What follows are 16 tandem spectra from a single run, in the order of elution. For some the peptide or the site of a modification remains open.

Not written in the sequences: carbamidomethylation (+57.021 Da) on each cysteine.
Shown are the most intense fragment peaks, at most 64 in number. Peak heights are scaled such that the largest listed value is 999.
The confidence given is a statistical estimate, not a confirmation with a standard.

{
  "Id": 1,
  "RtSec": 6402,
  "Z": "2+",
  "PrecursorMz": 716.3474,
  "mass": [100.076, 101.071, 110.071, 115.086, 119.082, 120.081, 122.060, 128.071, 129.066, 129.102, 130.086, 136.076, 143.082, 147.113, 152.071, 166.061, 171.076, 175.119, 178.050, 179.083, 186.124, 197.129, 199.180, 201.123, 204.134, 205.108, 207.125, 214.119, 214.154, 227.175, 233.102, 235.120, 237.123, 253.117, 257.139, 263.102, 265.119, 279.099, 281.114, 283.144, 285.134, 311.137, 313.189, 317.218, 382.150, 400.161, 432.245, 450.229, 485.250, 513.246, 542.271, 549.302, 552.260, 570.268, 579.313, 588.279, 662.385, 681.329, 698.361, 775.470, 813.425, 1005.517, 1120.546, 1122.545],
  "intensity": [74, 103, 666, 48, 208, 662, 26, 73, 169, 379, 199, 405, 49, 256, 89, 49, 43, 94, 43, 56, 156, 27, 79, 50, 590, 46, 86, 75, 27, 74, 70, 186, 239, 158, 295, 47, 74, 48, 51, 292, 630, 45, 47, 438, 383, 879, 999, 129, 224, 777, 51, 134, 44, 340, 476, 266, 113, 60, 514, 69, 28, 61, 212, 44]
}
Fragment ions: {"F immonium": 120.081, "Y immonium": 136.076, "y1": 175.119, "a2": 283.144, "b2": 311.137, "y4": 450.229, "y5": 549.302, "y10-17^2+": 552.260, "y6": 662.385, "y7": 775.470, "y9": 1005.517, "y10": 1120.546}
Likeliest peptide: FYDDDLLVSTSR as its M+1 isotope
Assignment confidence: probable, 90%
Cleavages seen: 7 of 11

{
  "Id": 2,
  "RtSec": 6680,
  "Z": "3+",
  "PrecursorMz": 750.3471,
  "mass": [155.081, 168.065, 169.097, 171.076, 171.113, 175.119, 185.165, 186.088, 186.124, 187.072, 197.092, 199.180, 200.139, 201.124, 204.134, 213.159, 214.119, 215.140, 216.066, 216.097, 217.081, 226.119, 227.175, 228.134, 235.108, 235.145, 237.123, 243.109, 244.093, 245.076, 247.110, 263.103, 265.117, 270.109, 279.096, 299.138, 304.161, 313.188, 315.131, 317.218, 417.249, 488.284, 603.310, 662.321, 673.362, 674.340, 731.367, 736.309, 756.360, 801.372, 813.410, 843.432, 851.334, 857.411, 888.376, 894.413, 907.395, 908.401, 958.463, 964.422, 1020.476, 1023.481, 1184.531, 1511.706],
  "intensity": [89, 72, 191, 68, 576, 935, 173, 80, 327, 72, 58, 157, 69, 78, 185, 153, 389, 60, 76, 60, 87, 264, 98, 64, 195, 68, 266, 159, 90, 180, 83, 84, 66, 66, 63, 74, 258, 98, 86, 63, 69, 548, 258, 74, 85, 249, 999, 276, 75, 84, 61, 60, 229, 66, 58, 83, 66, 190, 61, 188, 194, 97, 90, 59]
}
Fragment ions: {"y1": 175.119, "a2": 299.138, "y2": 304.161, "y6": 736.309, "y7": 851.334, "b8": 907.395, "b8 M+1": 908.401, "y8": 964.422, "b9": 1020.476}
Likeliest peptide: YYAESHGVIYVIDSTDEER as its M+3 isotope
Assignment confidence: probable, 90%
Cleavages seen: 7 of 18

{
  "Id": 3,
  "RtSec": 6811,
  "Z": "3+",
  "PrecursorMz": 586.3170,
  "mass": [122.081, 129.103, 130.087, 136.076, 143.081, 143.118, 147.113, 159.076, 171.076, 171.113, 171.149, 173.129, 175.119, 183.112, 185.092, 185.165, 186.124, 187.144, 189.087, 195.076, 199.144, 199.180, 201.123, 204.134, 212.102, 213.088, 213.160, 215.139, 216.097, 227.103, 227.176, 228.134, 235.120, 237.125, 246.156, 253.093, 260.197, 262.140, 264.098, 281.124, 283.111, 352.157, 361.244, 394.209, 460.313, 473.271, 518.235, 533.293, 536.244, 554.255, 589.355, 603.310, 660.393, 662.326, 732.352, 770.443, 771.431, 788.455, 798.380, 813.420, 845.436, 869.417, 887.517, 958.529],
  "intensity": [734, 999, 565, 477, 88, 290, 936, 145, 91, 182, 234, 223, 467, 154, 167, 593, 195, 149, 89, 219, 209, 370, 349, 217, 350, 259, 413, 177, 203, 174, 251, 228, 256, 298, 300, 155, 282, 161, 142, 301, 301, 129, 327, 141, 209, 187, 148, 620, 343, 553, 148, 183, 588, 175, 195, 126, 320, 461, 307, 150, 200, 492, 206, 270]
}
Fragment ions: {"y1-18": 129.103, "y1-17": 130.087, "y1": 147.113, "y2": 260.197, "b3": 352.157, "y3": 361.244, "y4": 460.313, "b5-18": 536.244, "b5": 554.255, "y5": 589.355, "y6": 660.393, "y7-18": 770.443, "y7-17": 771.431, "y7": 788.455, "b7": 798.380, "b8": 869.417, "y8": 887.517}
Likeliest peptide: VHDTTPFAVQAEVTLK as its M+1 isotope
Assignment confidence: secure, 99%
Cleavages seen: 11 of 15

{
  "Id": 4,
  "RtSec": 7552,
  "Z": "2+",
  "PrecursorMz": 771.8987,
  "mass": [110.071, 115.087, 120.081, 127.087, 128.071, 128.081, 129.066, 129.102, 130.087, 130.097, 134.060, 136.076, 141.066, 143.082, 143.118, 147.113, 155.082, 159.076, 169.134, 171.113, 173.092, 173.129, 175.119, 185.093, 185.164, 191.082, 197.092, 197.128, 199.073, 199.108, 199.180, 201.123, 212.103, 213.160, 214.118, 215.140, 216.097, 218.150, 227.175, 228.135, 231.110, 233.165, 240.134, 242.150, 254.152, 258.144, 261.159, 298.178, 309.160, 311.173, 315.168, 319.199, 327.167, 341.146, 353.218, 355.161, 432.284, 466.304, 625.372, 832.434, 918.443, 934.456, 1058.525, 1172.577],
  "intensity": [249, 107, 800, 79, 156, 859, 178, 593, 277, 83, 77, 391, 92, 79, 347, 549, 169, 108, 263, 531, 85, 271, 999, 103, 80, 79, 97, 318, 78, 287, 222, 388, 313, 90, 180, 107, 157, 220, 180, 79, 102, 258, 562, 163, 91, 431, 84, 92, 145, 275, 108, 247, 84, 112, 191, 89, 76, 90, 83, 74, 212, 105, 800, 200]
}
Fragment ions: {"y1-18": 129.102, "y1-17": 130.087, "a2": 143.118, "y1": 147.113, "b2": 171.113, "b3-18": 240.134, "b3": 258.144, "int(SLN)": 315.168, "int(NPE)": 341.146, "b4-18": 353.218, "int(PEQ)": 355.161, "y6": 832.434, "y8": 1058.525, "y9": 1172.577}
Likeliest peptide: GISLNPEQW(ox)NQLK
Assignment confidence: favoured, 70%

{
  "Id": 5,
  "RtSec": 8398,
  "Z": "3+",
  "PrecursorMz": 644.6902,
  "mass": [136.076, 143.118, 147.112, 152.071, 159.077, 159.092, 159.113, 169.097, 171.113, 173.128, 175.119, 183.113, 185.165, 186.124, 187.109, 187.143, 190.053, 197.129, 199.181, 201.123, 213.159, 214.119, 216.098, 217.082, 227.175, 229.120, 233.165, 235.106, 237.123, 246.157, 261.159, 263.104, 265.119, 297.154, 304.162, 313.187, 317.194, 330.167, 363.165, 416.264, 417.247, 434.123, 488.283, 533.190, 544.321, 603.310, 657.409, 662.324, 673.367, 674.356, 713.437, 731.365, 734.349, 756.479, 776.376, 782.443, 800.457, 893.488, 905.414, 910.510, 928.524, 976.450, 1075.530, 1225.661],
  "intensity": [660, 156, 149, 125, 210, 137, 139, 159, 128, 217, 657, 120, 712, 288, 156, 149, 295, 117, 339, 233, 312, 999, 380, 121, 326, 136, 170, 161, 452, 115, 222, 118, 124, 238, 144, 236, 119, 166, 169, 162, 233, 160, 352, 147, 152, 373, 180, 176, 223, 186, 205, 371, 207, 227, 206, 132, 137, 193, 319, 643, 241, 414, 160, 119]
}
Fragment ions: {"a2": 159.113, "b2-18": 169.097, "y1": 175.119, "b2": 187.109, "y2": 246.157, "b3-18": 297.154, "y3": 317.194, "int(LDT)": 330.167, "int(SQF)": 363.165, "y4": 416.264, "y7": 713.437, "y8-18": 782.443, "y8": 800.457, "y9-18": 910.510, "y9": 928.524, "y12-18": 1225.661}
Likeliest peptide: VSQFLLDTVQSPTVVAAR as its M+1 isotope
Assignment confidence: probable, 90%
Cleavages seen: 8 of 17

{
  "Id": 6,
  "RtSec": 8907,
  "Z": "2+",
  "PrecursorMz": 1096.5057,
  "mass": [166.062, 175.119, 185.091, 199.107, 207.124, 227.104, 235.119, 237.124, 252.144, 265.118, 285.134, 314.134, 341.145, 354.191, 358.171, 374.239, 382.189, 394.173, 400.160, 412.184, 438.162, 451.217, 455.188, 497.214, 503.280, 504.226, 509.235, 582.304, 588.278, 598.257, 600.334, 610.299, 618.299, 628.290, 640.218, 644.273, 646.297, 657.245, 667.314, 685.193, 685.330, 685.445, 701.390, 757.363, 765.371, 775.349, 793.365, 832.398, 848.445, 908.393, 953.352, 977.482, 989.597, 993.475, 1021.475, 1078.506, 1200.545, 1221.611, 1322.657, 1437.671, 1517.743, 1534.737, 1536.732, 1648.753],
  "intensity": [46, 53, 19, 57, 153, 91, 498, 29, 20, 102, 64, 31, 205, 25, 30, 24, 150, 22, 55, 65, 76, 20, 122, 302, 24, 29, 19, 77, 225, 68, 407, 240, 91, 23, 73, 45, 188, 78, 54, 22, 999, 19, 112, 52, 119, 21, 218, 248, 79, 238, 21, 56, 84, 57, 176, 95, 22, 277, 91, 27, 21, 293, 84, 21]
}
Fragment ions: {"int(SPE)": 314.134, "int(PEN)": 341.145, "y3": 374.239, "int(PENN)": 455.188, "y4": 503.280, "y5": 600.334, "b6-17": 640.218, "b6": 657.245, "y6": 701.390, "y7": 848.445, "b9-17": 953.352, "y8": 977.482, "y10": 1221.611, "y11": 1322.657, "y12": 1437.671, "y13": 1534.737}
Likeliest peptide: DSPENNPDTPFEFTPENLK as its M+1 isotope
Assignment confidence: probable, 90%
Cleavages seen: 10 of 18

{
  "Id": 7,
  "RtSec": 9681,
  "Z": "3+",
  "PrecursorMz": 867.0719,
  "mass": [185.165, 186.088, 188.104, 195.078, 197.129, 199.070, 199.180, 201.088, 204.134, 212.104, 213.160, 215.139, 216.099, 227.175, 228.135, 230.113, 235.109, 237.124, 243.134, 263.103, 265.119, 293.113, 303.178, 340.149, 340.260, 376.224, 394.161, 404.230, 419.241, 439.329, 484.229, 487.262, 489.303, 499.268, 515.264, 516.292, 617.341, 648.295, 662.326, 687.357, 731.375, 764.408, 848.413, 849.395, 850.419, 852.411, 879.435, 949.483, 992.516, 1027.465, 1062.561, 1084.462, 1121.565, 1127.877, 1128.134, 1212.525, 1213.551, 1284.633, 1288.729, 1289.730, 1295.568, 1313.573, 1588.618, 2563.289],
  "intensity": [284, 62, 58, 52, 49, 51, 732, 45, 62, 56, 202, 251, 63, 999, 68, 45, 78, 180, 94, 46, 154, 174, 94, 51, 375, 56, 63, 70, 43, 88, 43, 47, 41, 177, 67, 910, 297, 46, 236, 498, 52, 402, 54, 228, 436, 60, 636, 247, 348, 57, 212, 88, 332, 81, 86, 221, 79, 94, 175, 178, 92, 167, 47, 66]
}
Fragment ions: {"b2-18": 197.129, "b2": 215.139, "int(TYE)": 394.161, "y3": 419.241, "y4-17": 499.268, "b4": 515.264, "y4": 516.292, "y5": 617.341, "y6": 764.408, "y7": 879.435, "y8": 992.516, "b10": 1084.462, "y9": 1121.565, "b11": 1212.525, "y10": 1284.633, "b12-18": 1295.568, "b12": 1313.573}
Likeliest peptide: ITYHPDGQDGQTYEIDFTPPFR as its M+2 isotope
Assignment confidence: secure, 99%
Cleavages seen: 12 of 21

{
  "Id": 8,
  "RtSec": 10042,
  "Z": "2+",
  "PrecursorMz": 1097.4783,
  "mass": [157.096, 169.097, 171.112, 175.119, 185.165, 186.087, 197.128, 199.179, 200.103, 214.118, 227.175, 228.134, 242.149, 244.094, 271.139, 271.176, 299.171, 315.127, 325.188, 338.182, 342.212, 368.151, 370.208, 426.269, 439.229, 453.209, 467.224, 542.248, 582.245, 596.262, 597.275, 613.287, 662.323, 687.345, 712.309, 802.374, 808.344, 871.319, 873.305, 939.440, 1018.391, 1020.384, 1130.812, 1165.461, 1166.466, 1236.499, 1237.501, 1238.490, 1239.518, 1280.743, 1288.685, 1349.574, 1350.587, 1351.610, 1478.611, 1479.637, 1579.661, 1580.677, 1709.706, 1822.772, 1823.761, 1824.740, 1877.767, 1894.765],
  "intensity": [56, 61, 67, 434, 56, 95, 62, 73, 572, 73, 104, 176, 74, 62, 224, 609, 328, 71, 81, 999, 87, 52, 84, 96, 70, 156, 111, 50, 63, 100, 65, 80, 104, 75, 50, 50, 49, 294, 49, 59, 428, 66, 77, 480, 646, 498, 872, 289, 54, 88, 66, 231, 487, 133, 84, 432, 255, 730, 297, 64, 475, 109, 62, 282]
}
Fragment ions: {"int(GV)": 157.096, "int(VA)": 171.112, "y1": 175.119, "b3": 200.103, "int(AGV)": 228.134, "a4": 271.176, "b4": 299.171, "y2": 338.182, "a5": 342.212, "b5": 370.208, "y3": 453.209, "b6-18": 467.224, "b7-18": 596.262, "y6": 871.319, "b10-18": 939.440, "y7": 1018.391, "y8": 1165.461, "y8 M+1": 1166.466, "y9": 1236.499, "y9 M+1": 1237.501, "y10": 1349.574, "y10 M+1": 1350.587, "y12": 1579.661, "y12 M+1": 1580.677, "y15-17": 1877.767, "y15": 1894.765}
Likeliest peptide: AAGVAN(deam)ETELAFFCEEDYR as its M+1 isotope
Assignment confidence: probable, 90%
Cleavages seen: 12 of 18

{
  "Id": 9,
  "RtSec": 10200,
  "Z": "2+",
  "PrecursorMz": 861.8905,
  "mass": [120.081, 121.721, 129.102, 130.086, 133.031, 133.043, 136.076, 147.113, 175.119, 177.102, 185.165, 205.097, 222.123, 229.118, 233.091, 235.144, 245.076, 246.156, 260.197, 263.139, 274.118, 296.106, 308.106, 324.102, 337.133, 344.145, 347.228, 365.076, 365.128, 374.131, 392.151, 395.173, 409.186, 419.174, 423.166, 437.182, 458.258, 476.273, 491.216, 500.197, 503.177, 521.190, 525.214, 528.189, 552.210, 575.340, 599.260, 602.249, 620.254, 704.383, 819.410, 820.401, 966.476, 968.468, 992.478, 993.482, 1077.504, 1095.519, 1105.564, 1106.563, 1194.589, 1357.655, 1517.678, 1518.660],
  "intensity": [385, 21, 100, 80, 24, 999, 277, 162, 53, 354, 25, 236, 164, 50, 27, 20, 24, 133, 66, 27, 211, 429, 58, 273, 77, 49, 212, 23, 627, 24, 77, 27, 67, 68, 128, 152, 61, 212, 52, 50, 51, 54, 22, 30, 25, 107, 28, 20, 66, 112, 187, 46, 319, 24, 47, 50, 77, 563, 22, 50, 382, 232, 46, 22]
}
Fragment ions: {"F immonium": 120.081, "y1-18": 129.102, "y1-17": 130.086, "C(cam) immonium": 133.043, "Y immonium": 136.076, "y1": 147.113, "a2": 177.102, "b2": 205.097, "int(VE)": 229.118, "int(YV-28)": 235.144, "int(DE)": 245.076, "y2": 260.197, "int(YV)": 263.139, "int(CY-28)": 296.106, "int(FC)": 308.106, "int(CY)": 324.102, "a3": 337.133, "int(DEV)": 344.145, "y3": 347.228, "b3": 365.128, "y4-18": 458.258, "y4": 476.273, "int(VEFD)": 491.216, "a4": 500.197, "int(EFDE)": 521.190, "b4": 528.189, "int(CYVE)": 552.210, "y5": 575.340, "y6": 704.383, "y7": 819.410, "y8": 966.476, "y9-18": 1077.504, "y9": 1095.519, "y10": 1194.589, "y11": 1357.655, "y12": 1517.678}
Likeliest peptide: GFCYVEFDEVESLK as its M+1 isotope
Assignment confidence: secure, 99%
Cleavages seen: 12 of 13

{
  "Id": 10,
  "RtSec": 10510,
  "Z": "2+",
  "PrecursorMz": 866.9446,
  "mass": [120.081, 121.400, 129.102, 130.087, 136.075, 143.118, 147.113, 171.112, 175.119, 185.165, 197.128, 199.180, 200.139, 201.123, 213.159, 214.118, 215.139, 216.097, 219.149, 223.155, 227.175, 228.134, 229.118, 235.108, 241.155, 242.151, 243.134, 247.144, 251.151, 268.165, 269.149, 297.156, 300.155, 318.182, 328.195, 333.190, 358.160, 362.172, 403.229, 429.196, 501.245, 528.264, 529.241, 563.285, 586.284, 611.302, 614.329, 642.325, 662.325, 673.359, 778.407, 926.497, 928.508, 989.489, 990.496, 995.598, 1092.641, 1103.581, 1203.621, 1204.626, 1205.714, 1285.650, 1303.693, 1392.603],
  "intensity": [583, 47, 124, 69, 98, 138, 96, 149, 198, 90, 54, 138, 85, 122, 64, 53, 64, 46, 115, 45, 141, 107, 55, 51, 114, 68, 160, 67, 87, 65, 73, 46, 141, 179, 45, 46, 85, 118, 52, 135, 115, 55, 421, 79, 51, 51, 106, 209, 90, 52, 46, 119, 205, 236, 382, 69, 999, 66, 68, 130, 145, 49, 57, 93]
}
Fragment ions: {"y1-18": 129.102, "y1-17": 130.087, "y1": 147.113, "b3": 300.155, "y2": 333.190, "b4": 429.196, "b5": 528.264, "y4": 563.285, "b6-18": 611.302, "y8": 989.489, "y8 M+1": 990.496, "y10": 1203.621, "y10 M+1": 1204.626}
Likeliest peptide: ADLEVTIPDTITEWK as its M+2 isotope
Assignment confidence: probable, 90%
Cleavages seen: 7 of 14

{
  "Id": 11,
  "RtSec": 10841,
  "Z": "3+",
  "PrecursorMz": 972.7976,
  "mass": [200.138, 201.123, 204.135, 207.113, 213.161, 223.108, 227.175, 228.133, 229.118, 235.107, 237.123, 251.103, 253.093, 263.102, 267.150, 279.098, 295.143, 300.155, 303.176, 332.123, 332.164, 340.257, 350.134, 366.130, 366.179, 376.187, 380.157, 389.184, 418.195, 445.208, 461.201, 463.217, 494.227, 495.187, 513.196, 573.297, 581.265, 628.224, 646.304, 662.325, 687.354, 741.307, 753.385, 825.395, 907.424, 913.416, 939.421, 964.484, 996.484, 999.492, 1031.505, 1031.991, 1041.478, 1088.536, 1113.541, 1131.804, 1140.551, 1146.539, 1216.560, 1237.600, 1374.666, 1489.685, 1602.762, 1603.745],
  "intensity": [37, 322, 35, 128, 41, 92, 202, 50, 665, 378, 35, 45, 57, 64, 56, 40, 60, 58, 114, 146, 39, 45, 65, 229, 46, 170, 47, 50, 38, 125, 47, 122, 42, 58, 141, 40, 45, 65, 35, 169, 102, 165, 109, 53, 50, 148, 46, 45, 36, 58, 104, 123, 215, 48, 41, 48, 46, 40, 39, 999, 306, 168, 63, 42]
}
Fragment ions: {"int(VQ-28)": 200.138, "a2": 201.123, "int(FS-28)": 207.113, "int(SY-28)": 223.108, "int(VQ)": 228.133, "b2": 229.118, "int(FS)": 235.107, "int(SY)": 251.103, "int(DH)": 253.093, "int(DF)": 263.102, "int(YD)": 279.098, "int(DIA)": 300.155, "y2": 303.176, "int(DFS-18)": 332.123, "int(ALM(ox))": 332.164, "int(DFS)": 350.134, "int(SYD)": 366.130, "int(LDH)": 366.179, "b3": 376.187, "int(LM(ox)Q)": 389.184, "b4-18": 445.208, "b4": 463.217, "int(DFSY)": 513.196, "b6": 741.307, "y6": 753.385, "b8-18": 907.424, "y7": 913.416, "y15^2+": 939.421, "y17-64^2+": 999.492, "y17^2+": 1031.505, "y8": 1041.478, "y9": 1140.551, "y10": 1237.600, "y11": 1374.666, "y12": 1489.685, "y13": 1602.762}
Likeliest peptide: IDFSYDIALM(ox)QLDHPVQCSSYIQR as its M+1 isotope
Assignment confidence: probable, 95%
Next best: IDFSYDIALM(ox)Q(deam)LDHPVQCSSYIQR (outside chance, 5%)
Cleavages seen: 15 of 23

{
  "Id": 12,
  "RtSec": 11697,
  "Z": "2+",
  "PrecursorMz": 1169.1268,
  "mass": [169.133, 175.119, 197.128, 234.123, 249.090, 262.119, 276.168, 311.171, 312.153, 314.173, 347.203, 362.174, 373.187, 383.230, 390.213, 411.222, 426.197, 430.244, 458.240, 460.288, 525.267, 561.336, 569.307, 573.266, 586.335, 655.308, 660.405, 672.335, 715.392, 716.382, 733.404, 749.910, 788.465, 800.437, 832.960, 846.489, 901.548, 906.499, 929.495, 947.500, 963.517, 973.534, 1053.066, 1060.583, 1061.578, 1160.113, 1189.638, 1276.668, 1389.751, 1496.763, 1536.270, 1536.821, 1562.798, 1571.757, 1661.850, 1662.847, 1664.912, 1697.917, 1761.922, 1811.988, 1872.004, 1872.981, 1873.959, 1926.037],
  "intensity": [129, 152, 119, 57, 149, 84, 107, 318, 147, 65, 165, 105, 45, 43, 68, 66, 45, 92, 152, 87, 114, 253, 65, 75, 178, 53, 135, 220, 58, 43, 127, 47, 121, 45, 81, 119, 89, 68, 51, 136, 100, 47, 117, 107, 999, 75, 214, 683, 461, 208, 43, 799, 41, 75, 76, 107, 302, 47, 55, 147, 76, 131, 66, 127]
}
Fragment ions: {"int(PV-28)": 169.133, "y1": 175.119, "int(PV)": 197.128, "int(NF-28)": 234.123, "int(NF)": 262.119, "y2": 276.168, "int(PVN)": 311.171, "b3": 312.153, "y3": 347.203, "a4": 383.230, "int(NFK)": 390.213, "b4": 411.222, "int(DPVN)": 426.197, "int(PVNF)": 458.240, "y4": 460.288, "b5": 525.267, "y5": 561.336, "int(PVNFK)": 586.335, "b6-17": 655.308, "y6": 660.405, "b6": 672.335, "int(PVNFKF)": 733.404, "y7": 788.465, "b7": 800.437, "y14^2+": 832.960, "y8": 901.548, "y15^2+": 906.499, "b8-18": 929.495, "b8": 947.500, "y16^2+": 963.517, "y18-17^2+": 1053.066, "b9": 1060.583, "y9": 1061.578, "prec-17^2+": 1160.113, "y10": 1189.638, "y11": 1276.668, "y12": 1389.751, "y13": 1536.821, "y14": 1664.912, "y15": 1811.988, "y16": 1926.037}
Likeliest peptide: VDPVNFKFLSQCLQVTLATR as its M+1 isotope
Assignment confidence: secure, 98%
Cleavages seen: 17 of 19

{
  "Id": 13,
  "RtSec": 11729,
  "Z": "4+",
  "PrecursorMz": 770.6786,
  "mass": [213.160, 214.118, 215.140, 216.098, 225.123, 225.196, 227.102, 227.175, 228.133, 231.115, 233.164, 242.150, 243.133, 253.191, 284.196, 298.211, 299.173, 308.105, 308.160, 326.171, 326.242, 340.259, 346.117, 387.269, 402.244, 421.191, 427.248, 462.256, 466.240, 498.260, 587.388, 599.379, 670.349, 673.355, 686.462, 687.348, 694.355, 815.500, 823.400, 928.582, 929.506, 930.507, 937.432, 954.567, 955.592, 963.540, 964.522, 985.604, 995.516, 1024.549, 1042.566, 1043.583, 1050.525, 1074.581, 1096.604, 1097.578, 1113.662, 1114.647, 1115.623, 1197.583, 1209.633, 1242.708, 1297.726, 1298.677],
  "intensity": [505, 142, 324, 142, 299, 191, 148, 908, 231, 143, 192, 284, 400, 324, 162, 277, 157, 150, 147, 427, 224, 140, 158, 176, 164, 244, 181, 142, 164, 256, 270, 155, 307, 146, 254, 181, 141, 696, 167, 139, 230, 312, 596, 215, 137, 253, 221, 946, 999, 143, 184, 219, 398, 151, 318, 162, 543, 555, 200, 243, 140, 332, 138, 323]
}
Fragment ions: {"b2": 227.175, "b3": 284.196, "y4": 462.256, "y9^2+": 498.260, "y6": 670.349, "y17-18^2+": 930.507, "y9": 995.516, "y19^2+": 1024.549, "y11": 1209.633}
Likeliest peptide: LLGQCFLVVVATRNPSLLTPEVHASLDK as its M+2 isotope
Assignment confidence: probable, 85%
Cleavages seen: 7 of 27

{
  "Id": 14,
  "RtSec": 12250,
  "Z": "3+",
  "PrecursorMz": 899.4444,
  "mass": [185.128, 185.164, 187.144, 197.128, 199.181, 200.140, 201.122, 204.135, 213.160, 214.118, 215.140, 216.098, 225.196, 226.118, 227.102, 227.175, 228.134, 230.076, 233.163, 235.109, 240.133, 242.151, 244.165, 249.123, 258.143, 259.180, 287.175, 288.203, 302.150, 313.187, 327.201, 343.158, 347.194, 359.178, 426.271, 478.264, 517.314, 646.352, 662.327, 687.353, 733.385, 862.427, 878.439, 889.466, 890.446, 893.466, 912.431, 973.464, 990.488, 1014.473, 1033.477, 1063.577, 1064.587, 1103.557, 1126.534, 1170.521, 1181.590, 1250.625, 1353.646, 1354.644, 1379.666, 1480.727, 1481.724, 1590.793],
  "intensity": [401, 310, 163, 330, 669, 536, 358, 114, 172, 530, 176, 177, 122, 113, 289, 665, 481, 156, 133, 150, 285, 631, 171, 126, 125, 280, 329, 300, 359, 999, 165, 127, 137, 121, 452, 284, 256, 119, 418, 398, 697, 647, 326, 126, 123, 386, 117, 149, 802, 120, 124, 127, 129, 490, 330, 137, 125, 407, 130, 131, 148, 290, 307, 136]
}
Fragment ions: {"b2": 185.128, "y2": 288.203, "b3": 313.187, "b4": 426.271, "y4": 517.314, "y5": 646.352, "y6": 733.385, "y7": 862.427, "y8-17": 973.464, "y8": 990.488, "y9": 1103.557, "y19-18^2+": 1126.534, "y10": 1250.625, "y11": 1379.666, "y12": 1480.727, "y12 M+1": 1481.724}
Likeliest peptide: ALQIATETNCITEFLQESETQLR as its M+1 isotope
Assignment confidence: favoured, 75%
Next best: ALQIATETN(deam)CITEFLQESETQLR (outside chance, 25%)

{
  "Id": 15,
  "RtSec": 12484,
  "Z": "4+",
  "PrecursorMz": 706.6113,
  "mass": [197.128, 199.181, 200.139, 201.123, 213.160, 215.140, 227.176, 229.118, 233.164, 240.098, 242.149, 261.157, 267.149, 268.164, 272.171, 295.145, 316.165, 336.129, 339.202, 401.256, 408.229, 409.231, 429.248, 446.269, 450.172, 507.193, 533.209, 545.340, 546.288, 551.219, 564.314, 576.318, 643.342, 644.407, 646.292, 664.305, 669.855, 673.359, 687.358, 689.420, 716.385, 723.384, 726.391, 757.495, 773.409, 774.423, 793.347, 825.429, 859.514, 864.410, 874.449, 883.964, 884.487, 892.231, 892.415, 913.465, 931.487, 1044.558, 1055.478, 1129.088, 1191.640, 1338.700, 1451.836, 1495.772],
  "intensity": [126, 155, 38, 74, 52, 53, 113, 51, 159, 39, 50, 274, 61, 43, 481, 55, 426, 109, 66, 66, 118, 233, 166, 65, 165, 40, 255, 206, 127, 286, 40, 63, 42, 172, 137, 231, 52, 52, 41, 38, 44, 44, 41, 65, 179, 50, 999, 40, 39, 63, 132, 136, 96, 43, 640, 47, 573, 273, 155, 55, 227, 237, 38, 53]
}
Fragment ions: {"y2": 272.171, "int(PAF)": 316.165, "int(FLF)": 408.229, "y3": 409.231, "int(PAFL)": 429.248, "y4": 546.288, "int(PAFLF)": 576.318, "y12^2+": 669.855, "y6": 716.385, "int(PAFLFF)": 723.384, "y13^2+": 726.391, "y7": 773.409, "y8": 874.449, "y16^2+": 883.964, "y9-18": 913.465, "y9": 931.487, "y10": 1044.558, "y11": 1191.640, "y12": 1338.700}
Likeliest peptide: AHQN(deam)TLEVYPAFLFFLGTGGLHHPR
Assignment confidence: favoured, 65%
Next best: AHQ(deam)NTLEVYPAFLFFLGTGGLHHPR (outside chance, 15%); AHQNTLEVYPAFLFFLGTGGLHHPR as its M+1 isotope (outside chance, 10%)

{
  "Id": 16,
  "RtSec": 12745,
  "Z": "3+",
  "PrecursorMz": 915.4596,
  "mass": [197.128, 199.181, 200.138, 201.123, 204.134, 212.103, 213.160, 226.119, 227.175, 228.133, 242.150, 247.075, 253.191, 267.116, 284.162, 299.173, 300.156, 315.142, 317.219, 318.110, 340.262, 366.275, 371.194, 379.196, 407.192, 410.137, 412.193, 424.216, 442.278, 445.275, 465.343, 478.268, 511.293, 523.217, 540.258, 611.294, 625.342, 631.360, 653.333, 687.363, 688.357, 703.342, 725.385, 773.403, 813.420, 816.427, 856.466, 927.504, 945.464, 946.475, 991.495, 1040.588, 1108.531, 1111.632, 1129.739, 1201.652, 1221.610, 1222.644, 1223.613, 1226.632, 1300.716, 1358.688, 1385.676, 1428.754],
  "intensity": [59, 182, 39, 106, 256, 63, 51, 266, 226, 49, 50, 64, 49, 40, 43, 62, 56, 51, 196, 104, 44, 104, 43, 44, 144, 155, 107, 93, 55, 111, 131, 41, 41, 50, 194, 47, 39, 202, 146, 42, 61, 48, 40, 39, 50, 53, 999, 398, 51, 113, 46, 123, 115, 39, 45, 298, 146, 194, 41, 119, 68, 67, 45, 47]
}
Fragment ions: {"int(IS)": 201.123, "y2": 204.134, "int(PQ)": 226.119, "int(QI)": 242.150, "int(MD)": 247.075, "b3": 299.173, "int(GLE)": 300.156, "y3": 317.219, "int(MDA)": 318.110, "int(DALA)": 371.194, "int(YMD)": 410.137, "y4": 445.275, "int(PQWQ)": 540.258, "y5": 631.360, "b7": 703.342, "b8": 816.427, "y7": 856.466, "y8": 927.504, "b9": 945.464, "b9 M+1": 946.475, "y9": 1040.588, "b10": 1108.531, "y10": 1111.632, "b11": 1221.610}
Likeliest peptide: GQISM(ox)LGLEYLYMDALAPQWQLGK as its M+3 isotope
Assignment confidence: secure, 99%
Cleavages seen: 14 of 23

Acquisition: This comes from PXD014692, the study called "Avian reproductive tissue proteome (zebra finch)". The sample was sourced from Taeniopygia guttata. The study characterises the germline-restricted chromosome (GRC) of the zebra finch and tests whether GRC-linked gene paralogs are translated. Testes from seven males and ovaries from two females were analysed by gel-fractionated shotgun proteomics, searching for peptides specific to GRC-linked versus autosomal paralogs. Recorded for this sample: run type: fraction series; extract: RIPA buffer protein extract, SDS-PAGE in-gel tryptic digest. The proteins underwent trypsin digestion. Instrument: Q Exactive; fragmentation: HCD.